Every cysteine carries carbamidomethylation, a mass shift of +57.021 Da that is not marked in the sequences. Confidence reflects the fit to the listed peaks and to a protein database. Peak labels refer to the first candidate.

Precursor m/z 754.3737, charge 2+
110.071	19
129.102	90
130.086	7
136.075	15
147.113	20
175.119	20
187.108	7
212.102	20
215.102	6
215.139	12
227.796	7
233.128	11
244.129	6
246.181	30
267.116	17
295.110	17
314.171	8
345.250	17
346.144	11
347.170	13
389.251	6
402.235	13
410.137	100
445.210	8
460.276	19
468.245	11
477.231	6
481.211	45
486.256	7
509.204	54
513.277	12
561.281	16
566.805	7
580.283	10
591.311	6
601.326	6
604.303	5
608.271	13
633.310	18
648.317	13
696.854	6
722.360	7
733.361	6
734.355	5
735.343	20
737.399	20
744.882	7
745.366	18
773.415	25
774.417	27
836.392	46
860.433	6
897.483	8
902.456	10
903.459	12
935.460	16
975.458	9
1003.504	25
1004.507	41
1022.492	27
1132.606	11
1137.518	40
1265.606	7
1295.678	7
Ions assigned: y(1) 175.119 | y(5) 561.281 | y(6) 648.317 | y(7) 735.343 | y(8) 836.392 | y(9) 935.460 | y(10) 1022.492 | y(11) 1137.518 | y(12) 1265.606 | y(12)++ 633.310 | b(4) 486.256 | b(8) 860.433 | b(4)-H2O 468.245 | a(2) 215.139 | precursor-H2O++ 745.366
Call: ELKDSVTSSPGMTR, 99%
Mods: none; Explained intensity: 24%; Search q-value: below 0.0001; Protein match: DnaJ homolog subfamily C member 1 (Dnajc1, Q61712); Species: Mus musculus; Measured neutral mass: 1506.733 Da

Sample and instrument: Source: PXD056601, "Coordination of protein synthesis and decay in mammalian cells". Sample from Mus musculus. The digesting enzyme was trypsin. MS2 spectra: HCD, acquired on Orbitrap Exploris 480.